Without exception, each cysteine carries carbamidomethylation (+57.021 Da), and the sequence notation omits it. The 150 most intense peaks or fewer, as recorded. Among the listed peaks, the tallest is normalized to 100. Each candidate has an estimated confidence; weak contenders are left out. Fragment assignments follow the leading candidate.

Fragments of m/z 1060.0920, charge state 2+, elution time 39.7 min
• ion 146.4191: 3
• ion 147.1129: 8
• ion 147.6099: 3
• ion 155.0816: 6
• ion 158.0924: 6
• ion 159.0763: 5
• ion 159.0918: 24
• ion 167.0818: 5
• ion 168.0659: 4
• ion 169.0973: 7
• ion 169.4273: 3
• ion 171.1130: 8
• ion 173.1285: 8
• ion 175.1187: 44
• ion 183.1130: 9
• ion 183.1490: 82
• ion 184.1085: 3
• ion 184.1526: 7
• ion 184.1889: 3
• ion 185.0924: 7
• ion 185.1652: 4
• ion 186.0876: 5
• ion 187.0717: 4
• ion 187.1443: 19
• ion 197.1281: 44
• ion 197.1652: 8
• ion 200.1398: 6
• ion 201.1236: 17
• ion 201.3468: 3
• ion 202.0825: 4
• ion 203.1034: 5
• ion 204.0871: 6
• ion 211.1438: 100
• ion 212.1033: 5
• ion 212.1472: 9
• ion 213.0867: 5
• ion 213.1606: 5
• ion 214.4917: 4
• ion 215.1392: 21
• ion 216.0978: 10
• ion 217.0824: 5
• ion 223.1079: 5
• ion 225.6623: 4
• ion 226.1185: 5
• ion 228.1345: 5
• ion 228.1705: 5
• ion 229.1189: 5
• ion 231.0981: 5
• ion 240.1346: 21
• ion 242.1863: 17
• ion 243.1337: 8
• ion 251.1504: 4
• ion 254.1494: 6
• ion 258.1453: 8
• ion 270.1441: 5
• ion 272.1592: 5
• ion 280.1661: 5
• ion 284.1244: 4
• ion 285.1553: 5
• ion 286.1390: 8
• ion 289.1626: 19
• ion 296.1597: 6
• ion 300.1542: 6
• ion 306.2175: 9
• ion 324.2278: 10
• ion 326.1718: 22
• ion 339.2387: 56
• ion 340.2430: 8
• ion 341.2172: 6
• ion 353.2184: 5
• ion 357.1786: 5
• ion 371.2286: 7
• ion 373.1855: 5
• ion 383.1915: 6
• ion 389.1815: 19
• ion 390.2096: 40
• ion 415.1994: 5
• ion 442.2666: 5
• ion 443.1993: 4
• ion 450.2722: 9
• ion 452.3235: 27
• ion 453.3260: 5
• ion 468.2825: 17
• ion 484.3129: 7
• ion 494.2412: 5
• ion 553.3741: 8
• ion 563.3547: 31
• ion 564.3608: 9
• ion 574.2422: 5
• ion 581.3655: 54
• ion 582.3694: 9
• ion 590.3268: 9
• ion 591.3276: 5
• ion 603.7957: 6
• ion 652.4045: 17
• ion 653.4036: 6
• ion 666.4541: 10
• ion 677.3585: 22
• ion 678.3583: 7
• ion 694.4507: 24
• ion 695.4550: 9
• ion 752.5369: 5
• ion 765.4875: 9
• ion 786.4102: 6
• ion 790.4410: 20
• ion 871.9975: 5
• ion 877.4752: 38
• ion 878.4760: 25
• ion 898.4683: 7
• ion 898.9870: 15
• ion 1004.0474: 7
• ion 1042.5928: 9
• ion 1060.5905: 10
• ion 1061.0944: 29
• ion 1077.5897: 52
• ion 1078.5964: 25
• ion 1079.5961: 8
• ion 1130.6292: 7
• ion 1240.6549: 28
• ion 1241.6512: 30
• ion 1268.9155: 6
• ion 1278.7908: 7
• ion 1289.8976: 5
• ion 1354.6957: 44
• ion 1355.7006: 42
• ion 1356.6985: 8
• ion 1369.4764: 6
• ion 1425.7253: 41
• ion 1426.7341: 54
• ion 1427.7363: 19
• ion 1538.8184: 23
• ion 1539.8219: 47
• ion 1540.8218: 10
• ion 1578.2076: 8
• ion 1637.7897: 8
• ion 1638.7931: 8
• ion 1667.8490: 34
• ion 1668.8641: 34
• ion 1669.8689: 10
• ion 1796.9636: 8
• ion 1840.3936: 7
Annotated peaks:
m/z 175.12: y1 +R
m/z 289.16: y3 +GG
m/z 390.21: y4 +T
m/z 590.33: y6 +SL
m/z 677.36: y7 +S
m/z 790.44: y8 +L
m/z 877.48: y9 +S
m/z 1077.59: y11 +SI
m/z 1240.65: y12 +Y
m/z 1354.70: y13 +N
m/z 1425.73: y14 +A
m/z 1538.82: y15 +L
m/z 1667.85: y16 +E
m/z 211.14: b2 +IP
m/z 324.23: b3 +L
m/z 452.32: b4 +K
m/z 581.37: b5 +E
m/z 694.45: b6 +L
m/z 765.49: b7 +A
m/z 1042.59: b9 +NY
m/z 158.09: y1-NH3
m/z 373.19: y4-NH3
m/z 306.22: b3-H2O
m/z 563.35: b5-H2O
m/z 183.15: a2
m/z 553.37: a5
m/z 666.45: a6
m/z 159.08: int. TG
m/z 173.13: int. SI-CO
m/z 183.11: int. SI-H2O
m/z 186.09: int. AN
m/z 187.14: int. LT-CO
m/z 197.13: int. LT-H2O
m/z 201.12: int. SI
m/z 215.14: int. LT
m/z 216.10: int. TGG
m/z 240.13: int. KE-H2O
m/z 242.19: int. LK
m/z 243.13: int. EL
m/z 254.15: int. LTG-H2O
m/z 258.15: int. KE
m/z 272.16: int. LTG
m/z 339.24: int. PLK
m/z 353.22: int. LKE-H2O
m/z 371.23: int. LKE
m/z 442.27: int. KELA
m/z 468.28: int. PLKE
m/z 484.31: int. LKEL
m/z 652.40: int. PLKELA
m/z 184.15: a2 iso1
m/z 212.15: b2 iso1
m/z 340.24: int. PLK iso1
m/z 453.33: b4 iso1
m/z 564.36: b5-H2O iso1
m/z 582.37: b5 iso1
m/z 591.33: y6 iso1
m/z 653.40: int. PLKELA iso1
m/z 678.36: y7 iso1
m/z 695.46: b6 iso1
m/z 878.48: y9 iso1
m/z 1078.60: y11 iso1
m/z 1079.60: y11 iso2
m/z 1241.65: y12 iso1
m/z 1355.70: y13 iso1
m/z 1356.70: y13 iso2
m/z 1426.73: y14 iso1
m/z 1427.74: y14 iso2
m/z 1668.86: y16 iso1
m/z 1669.87: y16 iso2
First choice: IPLKELANYSISLSSLTGGR
Assignment confidence: 0.50
Alternatives: IPLKELANYSISLSSITGGR (0.50)
Precursor neutral mass: 2118.169 Da

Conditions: The enzyme used for digestion was trypsin. Fragment spectra were generated by HCD and measured on Q Exactive.